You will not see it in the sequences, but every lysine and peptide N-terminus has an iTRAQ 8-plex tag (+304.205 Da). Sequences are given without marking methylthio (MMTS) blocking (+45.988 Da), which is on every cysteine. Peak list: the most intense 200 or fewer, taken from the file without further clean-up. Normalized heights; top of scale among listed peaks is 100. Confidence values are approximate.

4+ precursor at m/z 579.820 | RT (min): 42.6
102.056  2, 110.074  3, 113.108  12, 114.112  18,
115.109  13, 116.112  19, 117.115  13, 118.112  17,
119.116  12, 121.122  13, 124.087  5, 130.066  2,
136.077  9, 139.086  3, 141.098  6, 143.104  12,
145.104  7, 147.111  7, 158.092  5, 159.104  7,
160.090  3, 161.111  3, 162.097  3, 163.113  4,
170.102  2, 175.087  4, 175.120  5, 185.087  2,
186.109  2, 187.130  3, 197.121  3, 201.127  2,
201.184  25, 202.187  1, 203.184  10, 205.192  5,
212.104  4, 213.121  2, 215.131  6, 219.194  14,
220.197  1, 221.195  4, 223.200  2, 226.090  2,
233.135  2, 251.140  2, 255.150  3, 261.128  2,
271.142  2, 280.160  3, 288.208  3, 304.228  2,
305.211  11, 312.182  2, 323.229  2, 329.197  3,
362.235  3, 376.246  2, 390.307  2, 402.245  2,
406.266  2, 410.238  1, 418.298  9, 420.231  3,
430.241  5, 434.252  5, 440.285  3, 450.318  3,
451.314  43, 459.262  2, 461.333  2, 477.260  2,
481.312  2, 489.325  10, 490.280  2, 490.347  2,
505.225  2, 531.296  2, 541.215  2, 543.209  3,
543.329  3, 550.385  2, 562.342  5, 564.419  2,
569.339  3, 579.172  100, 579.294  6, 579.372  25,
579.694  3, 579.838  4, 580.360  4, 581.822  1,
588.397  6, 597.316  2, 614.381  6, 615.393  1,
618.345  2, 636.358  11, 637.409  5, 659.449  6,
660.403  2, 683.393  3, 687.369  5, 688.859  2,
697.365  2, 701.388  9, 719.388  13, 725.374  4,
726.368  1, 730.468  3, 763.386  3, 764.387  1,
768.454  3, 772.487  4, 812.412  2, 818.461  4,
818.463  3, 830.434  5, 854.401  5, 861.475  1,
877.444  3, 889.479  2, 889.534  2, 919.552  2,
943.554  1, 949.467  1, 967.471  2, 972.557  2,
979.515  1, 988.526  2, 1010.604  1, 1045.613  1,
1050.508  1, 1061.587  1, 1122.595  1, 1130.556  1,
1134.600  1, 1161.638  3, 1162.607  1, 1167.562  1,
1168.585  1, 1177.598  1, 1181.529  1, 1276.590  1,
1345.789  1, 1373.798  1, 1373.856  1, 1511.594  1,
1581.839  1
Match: GSRVDIETPNLEGTLTGPR
Posterior probability: 0.90
Modifications: only the fixed ones | Calculated monoisotopic mass: 2315.2388 Da | Matched intensity: 25% | Bond coverage: 11 of 18 | Observed mass: 2315.251 Da | Order not shown by the fragments: S2-D5, I6-E7, P9-N10, G13-T14, G17-P18
Fragment annotation: 102.056 [E immonium]; 113.108 [tag reporter]; 114.112 [tag reporter]; 115.109 [tag reporter]; 116.112 [tag reporter]; 117.115 [tag reporter]; 118.112 [tag reporter]; 119.116 [tag reporter]; 121.122 [tag reporter]; 158.092 [y1-NH3]; 175.120 [y1]; 255.150 [y2-NH3]; 305.211 [whole tag]; 329.197 [y3]; 362.235 [b1]; 410.238 [b5++]; 430.241 [y4]; 531.296 [b7++]; 543.329 [y5]; 581.822 [b8++]; 683.393 [y7-H2O]; 687.369 [b10++]; 701.388 [y7]; 812.412 [y8-H2O]; 830.434 [y8]; 1061.587 [b7]

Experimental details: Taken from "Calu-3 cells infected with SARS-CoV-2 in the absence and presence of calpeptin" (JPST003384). Species sampled: Homo sapiens. Sample conditions: strain: Calu-3; material: cells. For digestion, trypsin was used. The mass spectrometer used for acquisition was TripleTOF 5600.